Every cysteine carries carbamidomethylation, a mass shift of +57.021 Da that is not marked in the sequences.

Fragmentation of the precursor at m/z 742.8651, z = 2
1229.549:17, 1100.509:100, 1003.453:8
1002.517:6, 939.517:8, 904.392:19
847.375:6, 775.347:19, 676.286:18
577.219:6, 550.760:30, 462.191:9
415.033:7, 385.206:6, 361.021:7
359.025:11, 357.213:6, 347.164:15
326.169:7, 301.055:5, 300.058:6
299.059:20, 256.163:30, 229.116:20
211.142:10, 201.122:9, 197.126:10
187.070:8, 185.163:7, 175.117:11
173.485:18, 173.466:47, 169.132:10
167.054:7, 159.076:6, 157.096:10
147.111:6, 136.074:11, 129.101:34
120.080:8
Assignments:
129.101 → a2+
157.096 → b2+
169.132 → PV-CO internal
175.117 → y1+
197.126 → PV internal
201.122 → VE-CO internal
229.116 → VE internal
256.163 → b3+
326.169 → VEP internal
347.164 → y3+
385.206 → b4+
462.191 → y4+
550.760 → y10++
577.219 → y5+
676.286 → y6+
775.347 → y7+
904.392 → y8+
1003.453 → y9+
1100.509 → y10+
1229.549 → y11+
Match: GVVEPVEVVDN[Deamidated]GDR [secure]
Modified residues: deamidation on N11; Formula: C62H101N17O25; Monoisotopic mass: 1483.7155 Da; Share of listed intensity explained: 65%; Cleavages seen: 11 of 13; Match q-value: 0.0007; Residues the ladder does not order: G1-V2, G12-D13

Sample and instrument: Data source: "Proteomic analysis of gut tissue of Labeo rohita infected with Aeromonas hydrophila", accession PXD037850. Taxonomy: Labeo rohita. Experimental condition: material: intestine tissue; treatment: vehicle (PBS injection); time: 48 hours post infection. Digestion: trypsin. These are HCD spectra acquired on Orbitrap Fusion.